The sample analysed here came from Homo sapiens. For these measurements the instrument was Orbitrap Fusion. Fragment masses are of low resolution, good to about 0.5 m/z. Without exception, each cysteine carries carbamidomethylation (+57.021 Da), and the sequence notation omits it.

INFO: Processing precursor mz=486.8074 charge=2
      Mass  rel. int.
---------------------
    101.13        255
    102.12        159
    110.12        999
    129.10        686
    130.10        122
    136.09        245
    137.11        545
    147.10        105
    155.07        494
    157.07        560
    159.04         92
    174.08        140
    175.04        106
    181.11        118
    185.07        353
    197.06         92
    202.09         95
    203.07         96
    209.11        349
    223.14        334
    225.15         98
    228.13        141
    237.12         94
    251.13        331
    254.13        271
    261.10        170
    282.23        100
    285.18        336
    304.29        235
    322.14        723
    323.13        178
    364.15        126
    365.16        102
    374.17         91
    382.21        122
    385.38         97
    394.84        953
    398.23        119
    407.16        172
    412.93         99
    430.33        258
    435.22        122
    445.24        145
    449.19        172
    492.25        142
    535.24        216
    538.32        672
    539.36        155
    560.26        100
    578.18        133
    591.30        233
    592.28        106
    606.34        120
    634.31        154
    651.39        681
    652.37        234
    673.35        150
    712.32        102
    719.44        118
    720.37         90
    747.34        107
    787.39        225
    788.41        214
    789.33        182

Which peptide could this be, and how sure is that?
LAHLGVQVK[Label:13C(6)15N(2)], 99%

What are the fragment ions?
110.12 (Imm-H), 394.84 (y7++), 322.14 (b3+), 651.39 (y6+), 538.32 (y5+), 157.07 (a2+), 137.11 (y1-H2O+), 155.07 (y1+), 185.07 (b2+), 254.13 (y2+), 430.33 (y8++), 652.37 (y6+ M+1), 591.30 (b6+), 788.41 (y7+), 539.36 (y5+ M+1), 634.31 (y6-NH3+), 492.25 (b5+), 364.15 (y3-H2O+), 382.21 (y3+), 435.22 (b4+), 719.44 (b7+), 592.28 (b6+ M+1), 237.12 (y2-NH3+)

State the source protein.
Dolichyl-diphosphooligosaccharide--protein glycosyltransferase subunit 1 (RPN1, P04843), residues 81 to 89.